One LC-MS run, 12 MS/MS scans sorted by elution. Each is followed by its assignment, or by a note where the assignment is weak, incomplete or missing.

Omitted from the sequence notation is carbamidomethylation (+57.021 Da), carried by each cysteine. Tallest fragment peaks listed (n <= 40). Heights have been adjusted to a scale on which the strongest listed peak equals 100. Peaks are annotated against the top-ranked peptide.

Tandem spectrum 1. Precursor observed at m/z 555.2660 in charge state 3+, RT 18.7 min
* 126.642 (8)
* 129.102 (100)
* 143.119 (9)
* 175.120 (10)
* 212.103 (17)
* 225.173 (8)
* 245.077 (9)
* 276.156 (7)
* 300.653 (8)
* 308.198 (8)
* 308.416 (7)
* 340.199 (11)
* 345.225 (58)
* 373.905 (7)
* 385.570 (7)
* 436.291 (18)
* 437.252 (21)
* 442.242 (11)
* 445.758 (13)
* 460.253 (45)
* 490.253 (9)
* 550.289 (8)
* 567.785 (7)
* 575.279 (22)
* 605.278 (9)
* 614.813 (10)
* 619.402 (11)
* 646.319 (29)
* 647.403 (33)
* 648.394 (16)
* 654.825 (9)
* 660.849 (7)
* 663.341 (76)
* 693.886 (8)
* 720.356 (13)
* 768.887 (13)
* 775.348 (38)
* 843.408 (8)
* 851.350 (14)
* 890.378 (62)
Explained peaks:
mz,ion
276.156,y2+
490.253,y4+
605.278,y5+
851.350,y7+
129.102,b2++
Suggested sequence: KKEEQGIDMDVDEK - 85%
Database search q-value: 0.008 | Source protein: UPF0642 protein YBL028C (YBL028C, P38202) | Residues: 51-64 | Protein's organism: Saccharomyces cerevisiae

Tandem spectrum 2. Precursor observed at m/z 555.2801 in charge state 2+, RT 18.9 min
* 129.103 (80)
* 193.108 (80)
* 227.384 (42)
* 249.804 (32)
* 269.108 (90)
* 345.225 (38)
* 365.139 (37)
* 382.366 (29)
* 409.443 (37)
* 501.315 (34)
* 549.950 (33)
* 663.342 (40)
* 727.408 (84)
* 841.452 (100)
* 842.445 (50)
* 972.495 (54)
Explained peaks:
mz,ion
501.315,y4+
727.408,y6+
841.452,y7+
972.495,y8+
269.108,b2+
365.139,b3-H2O+
Suggested sequence: HMNPELVNR - 99%
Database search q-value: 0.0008 | Source protein: Macrodomain Ter protein (matP, P0A8N1) | Residues: 61-69 | Protein's organism: Escherichia coli

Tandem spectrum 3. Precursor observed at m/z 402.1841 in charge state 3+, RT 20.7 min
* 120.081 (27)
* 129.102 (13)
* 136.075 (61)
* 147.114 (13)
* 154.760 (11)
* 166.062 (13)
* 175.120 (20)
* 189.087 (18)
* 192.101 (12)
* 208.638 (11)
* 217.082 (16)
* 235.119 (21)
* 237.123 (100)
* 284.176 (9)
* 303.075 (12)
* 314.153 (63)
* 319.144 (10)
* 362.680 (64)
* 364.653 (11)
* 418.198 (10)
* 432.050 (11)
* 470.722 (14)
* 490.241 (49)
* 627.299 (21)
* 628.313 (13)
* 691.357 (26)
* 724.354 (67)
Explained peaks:
mz,ion
175.120,y1+
490.241,y3+
627.299,y4+
314.153,y4++
724.354,y5+
362.680,y5++
418.198,y6-H2O++
237.123,a2+
189.087,internal SE-CO
217.082,internal SE
235.119,internal PH
136.075,Y immonium
Suggested sequence: TYSEPHWER - 99%
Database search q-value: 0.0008 | Source protein: ATP-dependent RNA helicase HrpA (hrpA, P43329) | Residues: 703-711 | Protein's organism: Escherichia coli

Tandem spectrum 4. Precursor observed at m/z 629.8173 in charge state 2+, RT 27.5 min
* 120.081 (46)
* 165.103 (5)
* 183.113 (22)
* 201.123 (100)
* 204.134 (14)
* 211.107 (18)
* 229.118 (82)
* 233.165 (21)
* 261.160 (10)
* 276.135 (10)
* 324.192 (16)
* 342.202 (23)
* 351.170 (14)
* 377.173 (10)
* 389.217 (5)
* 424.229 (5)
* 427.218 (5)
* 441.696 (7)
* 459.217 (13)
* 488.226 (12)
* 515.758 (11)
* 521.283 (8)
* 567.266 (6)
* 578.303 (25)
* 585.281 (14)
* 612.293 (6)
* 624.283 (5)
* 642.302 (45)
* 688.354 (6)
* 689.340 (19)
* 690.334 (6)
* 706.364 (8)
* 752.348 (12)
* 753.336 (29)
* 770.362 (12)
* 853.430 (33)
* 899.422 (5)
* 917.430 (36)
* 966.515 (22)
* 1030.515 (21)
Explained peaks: none made
Suggested sequence: unassigned

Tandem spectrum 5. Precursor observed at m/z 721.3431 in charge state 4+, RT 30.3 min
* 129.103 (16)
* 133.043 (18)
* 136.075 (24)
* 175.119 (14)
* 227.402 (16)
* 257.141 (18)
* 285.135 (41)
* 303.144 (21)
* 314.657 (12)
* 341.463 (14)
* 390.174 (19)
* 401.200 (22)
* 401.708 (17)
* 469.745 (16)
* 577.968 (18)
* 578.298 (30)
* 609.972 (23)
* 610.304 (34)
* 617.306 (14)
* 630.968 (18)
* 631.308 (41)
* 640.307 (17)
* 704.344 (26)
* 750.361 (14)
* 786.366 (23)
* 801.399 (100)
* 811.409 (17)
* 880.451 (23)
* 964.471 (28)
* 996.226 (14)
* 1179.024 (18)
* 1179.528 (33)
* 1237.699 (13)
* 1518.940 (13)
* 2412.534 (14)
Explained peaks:
mz,ion
175.119,y1+
617.306,y5+
704.344,y6+
801.399,y7+
401.200,y7++
964.471,y8+
1179.024,y19++
786.366,y19+++
285.135,b2+
469.745,b7++
811.409,b13++
640.307,b15+++
257.141,a2+
133.043,C(cam) immonium
136.075,Y immonium
1179.528,y19++ isotope
Suggested sequence: HFLKPWEPVRDESHCYPSGWQAR - 90%
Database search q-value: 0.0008 | Source protein: [Ribosomal protein uS5]-alanine N-acetyltransferase (rimJ, P0A949) | Residues: 40-62 | Protein's organism: Escherichia coli

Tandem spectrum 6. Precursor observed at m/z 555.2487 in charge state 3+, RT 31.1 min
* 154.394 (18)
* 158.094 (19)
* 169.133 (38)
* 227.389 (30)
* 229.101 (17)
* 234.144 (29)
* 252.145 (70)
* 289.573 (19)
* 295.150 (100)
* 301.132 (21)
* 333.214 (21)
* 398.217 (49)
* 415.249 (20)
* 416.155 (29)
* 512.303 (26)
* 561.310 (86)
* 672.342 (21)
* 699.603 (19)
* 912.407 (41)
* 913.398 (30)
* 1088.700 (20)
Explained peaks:
mz,ion
234.144,y2+
333.214,y3+
561.310,y5+
301.132,b2+
416.155,b3+
672.342,y6-NH3+
Suggested sequence: HYDWNGAMQPMVSK - 85%
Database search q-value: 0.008 | Source protein: Penicillin-binding protein activator LpoB (lpoB, P0AB39) | Residues: 77-90 | Protein's organism: Escherichia coli

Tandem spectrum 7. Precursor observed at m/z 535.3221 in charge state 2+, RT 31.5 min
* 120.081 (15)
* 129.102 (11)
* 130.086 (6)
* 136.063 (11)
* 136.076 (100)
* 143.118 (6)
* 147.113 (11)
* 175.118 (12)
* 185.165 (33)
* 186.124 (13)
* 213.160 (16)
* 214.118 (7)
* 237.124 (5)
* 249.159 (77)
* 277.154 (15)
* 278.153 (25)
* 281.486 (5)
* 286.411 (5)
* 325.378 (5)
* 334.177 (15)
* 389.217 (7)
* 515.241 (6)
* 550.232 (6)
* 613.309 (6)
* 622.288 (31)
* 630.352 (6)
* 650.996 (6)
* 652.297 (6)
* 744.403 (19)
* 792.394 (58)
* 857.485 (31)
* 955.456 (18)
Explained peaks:
mz,ion
175.118,y1+
389.217,y3+
630.352,y5+
744.403,y6+
857.485,y7+
213.160,b2+
185.165,a2+
Suggested sequence: VIINQIVDR - 90%
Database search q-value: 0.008 | Source protein: Replicative helicase loader DnaC (dnaC, P0AEF2) | Residues: 182-190 | Protein's organism: Escherichia coli
Likely co-fragmented peptide: LYGLGTADMK (2+, m/z 534.77): y1+ 147.113, b2+ 277.154, y2+ 278.153, b3+ 334.177, y6+ 622.288, y8+ 792.394, y9+ 955.456

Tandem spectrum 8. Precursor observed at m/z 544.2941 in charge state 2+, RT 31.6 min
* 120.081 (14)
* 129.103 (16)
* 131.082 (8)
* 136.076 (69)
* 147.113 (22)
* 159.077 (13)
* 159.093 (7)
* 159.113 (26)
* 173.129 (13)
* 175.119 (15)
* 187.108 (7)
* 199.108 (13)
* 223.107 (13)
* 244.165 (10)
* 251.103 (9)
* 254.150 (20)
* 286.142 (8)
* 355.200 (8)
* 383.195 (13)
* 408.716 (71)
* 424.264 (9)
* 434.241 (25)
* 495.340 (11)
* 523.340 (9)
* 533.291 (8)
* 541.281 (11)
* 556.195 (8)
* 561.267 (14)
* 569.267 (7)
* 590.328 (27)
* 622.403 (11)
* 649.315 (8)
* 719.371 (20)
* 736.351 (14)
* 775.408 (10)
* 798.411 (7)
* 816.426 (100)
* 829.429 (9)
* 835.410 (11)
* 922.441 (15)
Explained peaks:
mz,ion
147.113,y1+
434.241,y3+
590.328,y5+
719.371,y6+
816.426,y7+
408.716,y7++
159.077,b2+
129.103,y1-H2O+
798.411,y7-H2O+
254.150,b3-H2O+
131.082,a2+
244.165,a3+
286.142,internal EGV
383.195,internal PEGV
159.093,W immonium
Suggested sequence: ASIPEGVWTK - 95%
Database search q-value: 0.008 | Source protein: Acetyl-coenzyme A carboxylase carboxyl transferase subunit beta (accD, P0A9Q6) | Residues: 17-26 | Protein's organism: Escherichia coli

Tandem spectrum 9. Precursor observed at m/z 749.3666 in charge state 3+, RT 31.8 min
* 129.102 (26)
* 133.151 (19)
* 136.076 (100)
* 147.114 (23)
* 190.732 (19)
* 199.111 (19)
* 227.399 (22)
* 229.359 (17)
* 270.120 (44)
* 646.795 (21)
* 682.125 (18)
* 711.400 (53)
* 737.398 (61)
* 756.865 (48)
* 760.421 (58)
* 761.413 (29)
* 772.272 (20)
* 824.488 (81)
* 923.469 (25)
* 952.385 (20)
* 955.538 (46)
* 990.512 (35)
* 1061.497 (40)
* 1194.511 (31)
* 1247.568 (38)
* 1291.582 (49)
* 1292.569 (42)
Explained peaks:
mz,ion
147.114,y1+
1194.511,y11+
1291.582,y12+
711.400,b7+
824.488,b8+
955.538,b9+
129.102,y1-H2O+
Suggested sequence: KGVTPDIIMPTGNEETETGEK - 90%
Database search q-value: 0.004 | Source protein: Tail-specific protease (prc, P23865) | Residues: 522-542 | Protein's organism: Escherichia coli

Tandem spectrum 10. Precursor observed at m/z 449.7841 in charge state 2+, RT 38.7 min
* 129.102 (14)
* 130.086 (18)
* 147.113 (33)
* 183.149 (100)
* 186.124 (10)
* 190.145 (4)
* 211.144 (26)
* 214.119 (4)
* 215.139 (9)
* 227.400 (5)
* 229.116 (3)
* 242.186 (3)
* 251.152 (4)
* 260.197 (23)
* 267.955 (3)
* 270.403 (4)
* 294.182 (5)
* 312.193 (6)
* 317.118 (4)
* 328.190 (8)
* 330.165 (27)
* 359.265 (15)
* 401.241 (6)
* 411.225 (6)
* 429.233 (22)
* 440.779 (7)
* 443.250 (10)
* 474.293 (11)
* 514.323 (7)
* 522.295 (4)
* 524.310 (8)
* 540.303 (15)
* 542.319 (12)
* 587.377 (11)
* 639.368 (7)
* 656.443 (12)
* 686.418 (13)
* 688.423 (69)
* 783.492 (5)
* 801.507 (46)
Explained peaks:
mz,ion
147.113,y1+
260.197,y2+
359.265,y3+
474.293,y4+
587.377,y5+
688.423,y6+
801.507,y7+
211.144,b2+
312.193,b3+
540.303,b5+
639.368,b6+
129.102,y1-H2O+
130.086,y1-NH3+
242.186,y2-H2O+
783.492,y7-H2O+
294.182,b3-H2O+
522.295,b5-H2O+
183.149,a2+
440.779,prec-H2O++
215.139,internal LT
229.116,internal LD
330.165,internal TLD
429.233,internal TLDV
443.250,internal LTLD
Suggested sequence: PLTLDVLK - 90%

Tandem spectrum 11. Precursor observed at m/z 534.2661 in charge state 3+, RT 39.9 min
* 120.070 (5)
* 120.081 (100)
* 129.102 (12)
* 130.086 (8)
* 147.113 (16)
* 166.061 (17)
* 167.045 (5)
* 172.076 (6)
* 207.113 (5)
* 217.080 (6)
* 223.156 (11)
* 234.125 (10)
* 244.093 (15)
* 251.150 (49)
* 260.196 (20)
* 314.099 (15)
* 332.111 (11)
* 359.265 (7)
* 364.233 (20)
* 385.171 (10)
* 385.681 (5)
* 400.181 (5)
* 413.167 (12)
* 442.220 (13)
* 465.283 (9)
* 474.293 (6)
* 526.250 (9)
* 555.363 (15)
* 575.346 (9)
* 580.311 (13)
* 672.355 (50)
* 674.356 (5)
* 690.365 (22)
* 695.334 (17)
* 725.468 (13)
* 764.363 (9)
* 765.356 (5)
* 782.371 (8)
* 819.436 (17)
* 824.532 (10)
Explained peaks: none made
Suggested sequence: unassigned

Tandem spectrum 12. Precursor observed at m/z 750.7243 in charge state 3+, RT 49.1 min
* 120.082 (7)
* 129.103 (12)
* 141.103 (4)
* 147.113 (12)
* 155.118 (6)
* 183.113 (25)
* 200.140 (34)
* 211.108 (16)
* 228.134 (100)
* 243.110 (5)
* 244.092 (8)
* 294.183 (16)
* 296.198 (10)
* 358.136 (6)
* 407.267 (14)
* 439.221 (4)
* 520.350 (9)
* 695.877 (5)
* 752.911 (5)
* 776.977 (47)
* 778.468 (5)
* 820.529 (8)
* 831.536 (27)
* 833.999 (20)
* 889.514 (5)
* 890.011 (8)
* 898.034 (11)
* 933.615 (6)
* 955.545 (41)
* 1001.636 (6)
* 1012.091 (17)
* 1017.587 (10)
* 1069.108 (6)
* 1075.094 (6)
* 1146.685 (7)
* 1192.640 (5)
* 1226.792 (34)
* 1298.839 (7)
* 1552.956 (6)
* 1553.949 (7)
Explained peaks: none made
Suggested sequence: unknown

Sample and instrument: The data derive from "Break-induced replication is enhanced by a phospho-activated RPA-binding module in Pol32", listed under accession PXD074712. The study covers Escherichia coli and Saccharomyces cerevisiae. Sample details: material: recombinant Trx-Pol32 RBM (aa 248-264) fusion protein expressed in E. coli; treatment: in vitro kinase reaction with TAP-tagged Cka2. Proteins were proteolysed with trypsin. Data were collected with HCD fragmentation on Orbitrap Exploris 480.